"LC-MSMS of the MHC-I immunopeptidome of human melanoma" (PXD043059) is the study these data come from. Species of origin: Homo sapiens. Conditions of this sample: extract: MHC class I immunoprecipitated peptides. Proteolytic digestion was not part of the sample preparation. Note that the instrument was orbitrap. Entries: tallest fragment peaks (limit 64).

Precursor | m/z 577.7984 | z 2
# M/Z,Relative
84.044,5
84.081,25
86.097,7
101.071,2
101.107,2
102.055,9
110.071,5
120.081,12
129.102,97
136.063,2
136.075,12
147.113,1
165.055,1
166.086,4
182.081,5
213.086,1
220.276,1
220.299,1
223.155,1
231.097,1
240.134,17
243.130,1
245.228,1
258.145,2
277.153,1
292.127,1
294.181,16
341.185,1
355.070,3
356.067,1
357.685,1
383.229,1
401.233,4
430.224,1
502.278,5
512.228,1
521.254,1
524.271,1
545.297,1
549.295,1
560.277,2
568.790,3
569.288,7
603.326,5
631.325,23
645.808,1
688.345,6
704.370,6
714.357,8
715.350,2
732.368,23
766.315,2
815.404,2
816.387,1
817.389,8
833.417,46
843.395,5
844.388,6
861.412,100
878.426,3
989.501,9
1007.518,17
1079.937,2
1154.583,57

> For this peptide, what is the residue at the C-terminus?
F, phenylalanine.

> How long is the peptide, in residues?
Its length is 9 residues.

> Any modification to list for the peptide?
Nope.

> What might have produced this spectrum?
RMITETEKF
Reliability: 99%

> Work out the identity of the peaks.
- 166.086: y1
- 294.181: y2
- 524.271: y4
- 401.233: b3
- 502.278: b4
- 631.325: b5
- 732.368: b6
- 861.412: b7
- 989.501: b8
- 277.153: y2-17
- 243.130: b4-17^2
- 714.357: b6-18
- 715.350: b6-17
- 357.685: b6-18^2
- 843.395: b7-18
- 844.388: b7-17
- 603.326: a5
- 704.370: a6
- 833.417: a7
- 568.790: precursor-18^2
- 569.288: precursor-17^2
- 1154.583: precursor
- 84.044: imm(E-18)
- 84.081: imm(K-17)
- 86.097: imm(L/I)
- 101.107: imm(K)
- 102.055: imm(E)
- 120.081: imm(F)

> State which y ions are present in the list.
y1, y2 and y4.

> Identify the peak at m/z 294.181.
Identity of m/z 294.181: y2 - the last 2 residues (KF), charge 1+.